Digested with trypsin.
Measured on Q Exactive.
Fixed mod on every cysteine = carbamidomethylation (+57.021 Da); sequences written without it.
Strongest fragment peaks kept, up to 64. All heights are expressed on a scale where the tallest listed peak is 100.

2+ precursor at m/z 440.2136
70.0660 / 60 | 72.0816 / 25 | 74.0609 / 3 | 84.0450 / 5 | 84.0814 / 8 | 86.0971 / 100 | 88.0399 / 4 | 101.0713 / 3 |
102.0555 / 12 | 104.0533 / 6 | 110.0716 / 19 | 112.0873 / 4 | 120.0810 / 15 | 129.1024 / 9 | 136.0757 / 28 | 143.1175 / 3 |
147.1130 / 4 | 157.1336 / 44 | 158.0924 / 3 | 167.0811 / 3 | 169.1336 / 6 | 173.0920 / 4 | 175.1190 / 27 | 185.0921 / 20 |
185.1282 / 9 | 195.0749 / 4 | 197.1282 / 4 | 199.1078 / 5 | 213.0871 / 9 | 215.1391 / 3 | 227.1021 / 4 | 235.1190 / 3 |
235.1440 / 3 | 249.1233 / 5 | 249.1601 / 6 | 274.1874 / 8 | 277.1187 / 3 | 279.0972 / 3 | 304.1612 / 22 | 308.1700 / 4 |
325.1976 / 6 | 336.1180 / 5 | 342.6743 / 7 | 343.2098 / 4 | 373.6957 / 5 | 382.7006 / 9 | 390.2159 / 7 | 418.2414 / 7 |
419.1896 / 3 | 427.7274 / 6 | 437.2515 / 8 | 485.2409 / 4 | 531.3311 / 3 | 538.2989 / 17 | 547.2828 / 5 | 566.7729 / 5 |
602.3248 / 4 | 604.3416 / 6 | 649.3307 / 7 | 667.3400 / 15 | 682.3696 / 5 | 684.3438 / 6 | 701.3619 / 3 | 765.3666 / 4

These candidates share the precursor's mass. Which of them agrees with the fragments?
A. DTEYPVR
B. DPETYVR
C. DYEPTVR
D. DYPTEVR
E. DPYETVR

The answer is B.

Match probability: 99%
Interpreted peaks: {"y(1) +R": 175.12, "y(2) +V": 274.19, "y(3) +Y": 437.25, "y(4) +T": 538.30, "y(5) +E": 667.34, "y(6)^2+ +P": 382.70, "b(2) +DP": 213.09, "y(1)-NH3": 158.09, "y(5)-H2O": 649.33, "y(6)-H2O^2+": 373.70, "b(2)-H2O": 195.07, "a(1)": 88.04, "a(2)": 185.09, "imm(P)": 70.07, "imm(V)": 72.08, "imm(T)": 74.06, "imm(E-H2O)": 84.05, "imm(E)": 102.06, "imm(R-NH3)": 112.09, "imm(Y)": 136.08}